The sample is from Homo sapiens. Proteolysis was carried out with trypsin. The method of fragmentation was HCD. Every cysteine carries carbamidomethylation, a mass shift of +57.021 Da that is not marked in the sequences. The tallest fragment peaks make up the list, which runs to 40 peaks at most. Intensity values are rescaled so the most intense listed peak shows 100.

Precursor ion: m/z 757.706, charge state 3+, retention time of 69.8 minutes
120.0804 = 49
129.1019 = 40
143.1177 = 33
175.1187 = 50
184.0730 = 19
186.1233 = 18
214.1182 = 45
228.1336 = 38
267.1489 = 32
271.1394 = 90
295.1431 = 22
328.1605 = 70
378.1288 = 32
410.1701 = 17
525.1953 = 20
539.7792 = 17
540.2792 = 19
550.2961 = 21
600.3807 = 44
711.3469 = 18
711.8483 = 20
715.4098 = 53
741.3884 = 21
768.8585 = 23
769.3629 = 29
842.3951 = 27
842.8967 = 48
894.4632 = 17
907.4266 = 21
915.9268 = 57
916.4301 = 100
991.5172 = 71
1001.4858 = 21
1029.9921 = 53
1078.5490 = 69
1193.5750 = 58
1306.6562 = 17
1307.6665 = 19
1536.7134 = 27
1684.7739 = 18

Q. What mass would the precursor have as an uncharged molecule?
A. 2270.096 Da, the result of (m/z minus 1.00728) times 3.

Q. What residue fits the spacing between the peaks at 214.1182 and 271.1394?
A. Gap: 57.0212 | Match: glycine (G) | Residue mass: 57.0215

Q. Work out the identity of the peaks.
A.
175.1187 → y1
550.2961 → y4
894.4632 → y7
991.5172 → y8
1078.5490 → y9
539.7792 → y9++
1193.5750 → y10
1306.6562 → y11
711.3469 → y12++
1536.7134 → y13
768.8585 → y13++
842.3951 → y14++
915.9268 → y15++
214.1182 → b2
271.1394 → b3
328.1605 → b4
186.1233 → a2
228.1336 → int(IGG)
267.1489 → int(FF-CO)
295.1431 → int(FF)
378.1288 → int(FDD)
410.1701 → int(FFD)
525.1953 → int(FFDD)
120.0804 → Imm-F
540.2792 → y9++ isotope
711.8483 → y12++ isotope
769.3629 → y13++ isotope
842.8967 → y14++ isotope
916.4301 → y15++ isotope
1307.6665 → y11 isotope

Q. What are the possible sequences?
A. [+43.0058]-GIGGIFFDDLDSPSKEEVFR
Conf.: confident

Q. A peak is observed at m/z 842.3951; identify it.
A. The peak at m/z 842.3951 is the ion y14++, which here means the last 14 residues (FDDLDSPSKEEVFR), charge 2+.

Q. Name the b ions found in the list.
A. b2, b3 and b4.

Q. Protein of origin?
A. Oxygen-dependent coproporphyrinogen-III oxidase, mitochondrial (CPOX, P36551), residues 333 to 352.

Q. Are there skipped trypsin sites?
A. 1 missed, following K15.